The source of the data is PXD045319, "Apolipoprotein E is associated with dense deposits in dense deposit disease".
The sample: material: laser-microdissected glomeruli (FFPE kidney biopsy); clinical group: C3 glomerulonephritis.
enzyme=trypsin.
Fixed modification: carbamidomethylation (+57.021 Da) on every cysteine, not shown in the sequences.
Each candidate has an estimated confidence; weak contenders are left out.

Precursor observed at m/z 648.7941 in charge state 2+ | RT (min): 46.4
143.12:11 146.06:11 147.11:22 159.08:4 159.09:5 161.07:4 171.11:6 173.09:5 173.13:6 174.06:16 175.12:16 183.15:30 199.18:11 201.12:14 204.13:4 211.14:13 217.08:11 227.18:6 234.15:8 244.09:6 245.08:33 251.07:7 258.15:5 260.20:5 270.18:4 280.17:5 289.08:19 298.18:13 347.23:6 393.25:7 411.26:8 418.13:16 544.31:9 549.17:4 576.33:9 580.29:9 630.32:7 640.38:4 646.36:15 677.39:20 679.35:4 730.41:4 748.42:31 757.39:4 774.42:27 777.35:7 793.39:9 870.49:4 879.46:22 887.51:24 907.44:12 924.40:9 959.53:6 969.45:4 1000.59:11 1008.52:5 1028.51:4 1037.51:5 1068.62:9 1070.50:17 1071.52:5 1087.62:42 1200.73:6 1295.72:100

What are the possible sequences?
{"(+42.01)-MDEMATTQISK": 0.99}

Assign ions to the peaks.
{"a1": 146.06, "y1": 147.11, "b1": 174.06, "y2": 234.15, "b2": 289.08, "y3": 347.23, "b3": 418.13, "b4": 549.17, "y5": 576.33, "y6": 677.39, "y7-H2O": 730.41, "y7": 748.42, "y8": 879.46, "y9": 1008.52}
Further peaks fit a co-eluting peptide: LLYNNVSNFGR/2 at m/z 648.84, with y1 175.12, b2 227.18, y5 580.29, y6 679.35, y7 793.39, y8 907.44, y9 1070.50